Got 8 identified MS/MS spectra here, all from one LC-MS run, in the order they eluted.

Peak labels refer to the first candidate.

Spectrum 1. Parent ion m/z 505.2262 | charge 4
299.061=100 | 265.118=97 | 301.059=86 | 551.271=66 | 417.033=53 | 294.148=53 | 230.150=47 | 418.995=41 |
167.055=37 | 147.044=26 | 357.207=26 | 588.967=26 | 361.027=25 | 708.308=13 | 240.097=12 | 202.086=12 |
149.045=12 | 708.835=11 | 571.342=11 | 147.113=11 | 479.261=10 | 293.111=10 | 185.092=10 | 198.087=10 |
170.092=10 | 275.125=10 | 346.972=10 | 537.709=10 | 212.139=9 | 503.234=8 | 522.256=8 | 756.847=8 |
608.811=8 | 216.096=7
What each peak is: 147.113 -> y1 +K, 294.148 -> y2 +M(+15.99), 522.256 -> y4 +ID, 293.111 -> b2 +YE, 230.150 -> y2-CH4SO, 571.342 -> y5-CH4SO, 265.118 -> a2, 479.261 -> DHLI internal, 503.234 -> HDHL internal
Suggested sequence: YEQSPDHHHDHLIDM(+15.99)K
Confidence: 90%

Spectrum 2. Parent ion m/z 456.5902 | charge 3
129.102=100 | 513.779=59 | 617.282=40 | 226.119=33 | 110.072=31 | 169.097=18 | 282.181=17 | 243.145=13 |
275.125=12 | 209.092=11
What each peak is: 617.282 -> y5, 513.779 -> y9^2+, 243.145 -> b2 +NK, 226.119 -> b2-NH3, 169.097 -> PA internal, 282.181 -> PAL internal
Suggested sequence: NKVPALKGC(+57.02)PQR
Confidence: 90%

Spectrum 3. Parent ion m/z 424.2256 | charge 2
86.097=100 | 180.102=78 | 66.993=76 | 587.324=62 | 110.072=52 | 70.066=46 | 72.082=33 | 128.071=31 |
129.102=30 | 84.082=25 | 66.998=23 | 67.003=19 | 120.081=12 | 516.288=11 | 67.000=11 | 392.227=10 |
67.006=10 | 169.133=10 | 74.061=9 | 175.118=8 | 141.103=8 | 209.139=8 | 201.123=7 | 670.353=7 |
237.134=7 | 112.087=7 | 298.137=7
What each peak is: 175.118 -> y1 +R, 516.288 -> y5, 587.324 -> y6 +A, 392.227 -> p-CH4SO^2+, 86.097 -> imm L/I, 112.087 -> imm R-NH3
Suggested sequence: LM(+15.99)AGNLGR
Confidence: 90%

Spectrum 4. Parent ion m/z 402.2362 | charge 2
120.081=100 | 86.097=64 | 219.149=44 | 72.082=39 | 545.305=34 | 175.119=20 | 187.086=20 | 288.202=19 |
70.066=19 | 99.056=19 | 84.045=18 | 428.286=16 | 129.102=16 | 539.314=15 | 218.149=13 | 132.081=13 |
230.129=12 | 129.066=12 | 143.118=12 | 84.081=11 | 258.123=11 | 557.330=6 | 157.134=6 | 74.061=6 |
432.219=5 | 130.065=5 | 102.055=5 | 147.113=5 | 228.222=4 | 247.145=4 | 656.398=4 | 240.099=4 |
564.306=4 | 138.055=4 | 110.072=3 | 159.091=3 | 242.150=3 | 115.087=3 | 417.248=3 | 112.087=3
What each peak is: 147.113 -> y1 +K, 218.149 -> y2 +A, 428.286 -> y4 +PI, 557.330 -> y5 +E, 656.398 -> y6 +V, 247.145 -> b2 +FV, 129.102 -> y1-H2O, 539.314 -> y5-H2O, 219.149 -> a2, 70.066 -> imm P, 72.082 -> imm V, 84.045 -> imm E-H2O, 84.081 -> imm K-NH3, 86.097 -> imm L/I, 102.055 -> imm E, 120.081 -> imm F
Suggested sequence: FVEPIAK
Confidence: 98%

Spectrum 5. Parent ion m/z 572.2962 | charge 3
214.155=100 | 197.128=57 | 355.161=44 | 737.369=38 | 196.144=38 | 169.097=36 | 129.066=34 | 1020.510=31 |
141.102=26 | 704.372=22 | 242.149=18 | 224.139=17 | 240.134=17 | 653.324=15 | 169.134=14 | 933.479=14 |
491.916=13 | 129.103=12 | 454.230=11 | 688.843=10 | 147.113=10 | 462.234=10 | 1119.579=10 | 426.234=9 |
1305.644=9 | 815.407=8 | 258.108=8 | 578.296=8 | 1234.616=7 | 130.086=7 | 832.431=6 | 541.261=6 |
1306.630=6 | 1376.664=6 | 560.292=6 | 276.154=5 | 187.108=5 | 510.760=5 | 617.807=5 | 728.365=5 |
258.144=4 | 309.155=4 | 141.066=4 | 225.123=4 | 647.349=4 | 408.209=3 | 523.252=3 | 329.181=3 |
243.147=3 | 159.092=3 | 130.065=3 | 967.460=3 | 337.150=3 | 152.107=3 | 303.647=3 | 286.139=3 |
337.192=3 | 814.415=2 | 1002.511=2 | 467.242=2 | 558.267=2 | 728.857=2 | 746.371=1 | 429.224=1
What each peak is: 147.113 -> y1 +K, 276.154 -> y2 +E, 462.234 -> y3 +W, 647.349 -> y5 +GK, 704.372 -> y6 +G, 832.431 -> y7 +Q, 933.479 -> y8 +T, 467.242 -> y8^2+, 1020.510 -> y9 +S, 510.760 -> y9^2+, 1119.579 -> y10 +V, 560.292 -> y10^2+, 1234.616 -> y11 +D, 617.807 -> y11^2+, 1305.644 -> y12 +A, 653.324 -> y12^2+, 688.843 -> y13^2+ +A, 737.369 -> y14^2+ +P, 491.916 -> y14^3+, 242.149 -> b2 +QI, 129.103 -> y1-H2O, 130.086 -> y1-NH3, 258.144 -> y2-H2O, 814.415 -> y7-H2O, 815.407 -> y7-NH3, 408.209 -> y7-NH3^2+, 728.365 -> y14-H2O^2+, 728.857 -> y14-NH3^2+, 224.139 -> b2-H2O, 225.123 -> b2-NH3, 578.296 -> b6-H2O, 214.155 -> a2, 141.102 -> PA-CO internal, 169.097 -> PA internal, 187.108 -> VS internal, 240.134 -> PAA internal, 243.147 -> GGK internal, 258.108 -> AAD internal, 286.139 -> ADV internal, 355.161 -> PAAD internal, 429.224 -> GGKW internal, 454.230 -> PAADV internal, 541.261 -> PAADVS internal, 159.092 -> imm W
Suggested sequence: QIPAADVSTQGGKWEK
Confidence: 99%

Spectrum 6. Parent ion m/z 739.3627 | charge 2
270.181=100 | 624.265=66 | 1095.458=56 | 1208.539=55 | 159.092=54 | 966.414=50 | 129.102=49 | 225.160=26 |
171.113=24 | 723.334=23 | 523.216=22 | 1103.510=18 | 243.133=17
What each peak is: 523.216 -> y4, 624.265 -> y5 +T, 723.334 -> y6 +V, 966.414 -> y8 +NE, 1095.458 -> y9 +E, 1208.539 -> y10 +L, 171.113 -> b2 +LG, 270.181 -> b3 +V, 129.102 -> y1-H2O, 243.133 -> LE internal
Suggested sequence: LGVLENEVTTC(+57.02)DK
Confidence: 99%

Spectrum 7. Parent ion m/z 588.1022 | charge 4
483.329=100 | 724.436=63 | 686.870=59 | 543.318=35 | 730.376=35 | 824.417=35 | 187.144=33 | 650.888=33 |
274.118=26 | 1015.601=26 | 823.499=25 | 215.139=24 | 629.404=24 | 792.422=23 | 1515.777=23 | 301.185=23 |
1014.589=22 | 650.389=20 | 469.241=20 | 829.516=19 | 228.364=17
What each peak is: 301.185 -> y3 +GPK, 629.404 -> y6 +TVK, 829.516 -> y8 +TV, 1014.589 -> y10 +GQ, 543.318 -> y11^2+ +A, 650.389 -> y13^2+ +TL, 483.329 -> b5, 724.436 -> b8 +PSG, 823.499 -> b9 +V, 187.144 -> TL-CO internal, 215.139 -> TL internal, 469.241 -> PSGVQ internal, 1015.601 -> y10 isotope
Suggested sequence: KAVAIPSGVQVTLAGQTVTVKGPK
Confidence: 90%

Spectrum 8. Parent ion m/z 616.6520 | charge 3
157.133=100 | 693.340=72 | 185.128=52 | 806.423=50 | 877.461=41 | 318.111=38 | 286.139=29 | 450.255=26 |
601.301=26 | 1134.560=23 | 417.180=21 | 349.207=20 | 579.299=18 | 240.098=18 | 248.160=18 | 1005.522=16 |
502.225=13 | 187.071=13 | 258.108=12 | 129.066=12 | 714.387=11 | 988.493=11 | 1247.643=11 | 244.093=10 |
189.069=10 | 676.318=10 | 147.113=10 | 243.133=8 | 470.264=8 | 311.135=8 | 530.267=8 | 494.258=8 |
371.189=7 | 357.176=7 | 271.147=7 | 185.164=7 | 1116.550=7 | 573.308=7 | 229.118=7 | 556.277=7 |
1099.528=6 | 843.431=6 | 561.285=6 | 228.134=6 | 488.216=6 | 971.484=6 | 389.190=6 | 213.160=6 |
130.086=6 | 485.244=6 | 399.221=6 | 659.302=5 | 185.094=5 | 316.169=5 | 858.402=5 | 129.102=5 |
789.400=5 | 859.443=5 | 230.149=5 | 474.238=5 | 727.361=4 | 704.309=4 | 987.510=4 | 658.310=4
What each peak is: 147.113 -> y1 +K, 248.160 -> y2 +T, 349.207 -> y3 +T, 450.255 -> y4 +T, 579.299 -> y5 +E, 693.340 -> y6 +N, 806.423 -> y7 +L, 877.461 -> y8 +A, 1005.522 -> y9 +Q, 1134.560 -> y10 +E, 1247.643 -> y11 +I, 185.128 -> b2 +AL, 316.169 -> b3 +M, 601.301 -> b6 +GEV, 714.387 -> b7 +I, 843.431 -> b8 +E, 971.484 -> b9 +Q, 129.102 -> y1-H2O, 130.086 -> y1-NH3, 230.149 -> y2-H2O, 561.285 -> y5-H2O, 676.318 -> y6-NH3, 789.400 -> y7-NH3, 859.443 -> y8-H2O, 987.510 -> y9-H2O, 988.493 -> y9-NH3, 494.258 -> y9-H2O^2+, 1116.550 -> y10-H2O, 157.133 -> a2, 573.308 -> a6, 185.164 -> VI-CO internal, 187.071 -> GE internal, 189.069 -> MG internal, 213.160 -> VI internal, 228.134 -> LN internal, 229.118 -> EV internal, 240.098 -> EQ-H2O internal, 243.133 -> IE internal, 244.093 -> NE internal, 258.108 -> EQ internal, 286.139 -> GEV internal, 318.111 -> MGE internal, 357.176 -> LNE internal, 371.189 -> IEQ internal, 399.221 -> GEVI internal, 417.180 -> MGEV internal
Suggested sequence: ALMGEVIEQALNETTTK
Confidence: 99%

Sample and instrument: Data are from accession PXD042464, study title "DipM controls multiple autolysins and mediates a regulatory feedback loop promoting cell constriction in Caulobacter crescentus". The sample originates from Caulobacter vibrioides. Formaldehyde-crosslinked cells grown in M2G with xylose were lysed (French press, Triton X-100), anti-FLAG magnetic bead pull-down, on-bead trypsin digestion, C18 cleanup, LC-MS/MS on Q Exactive Plus. Experimental condition: strain: NA1000 derivative; material: cells; extract: anti-FLAG co-immunoprecipitation after formaldehyde crosslinking. Enzyme: trypsin. How were the spectra acquired? On Q Exactive Plus, using HCD.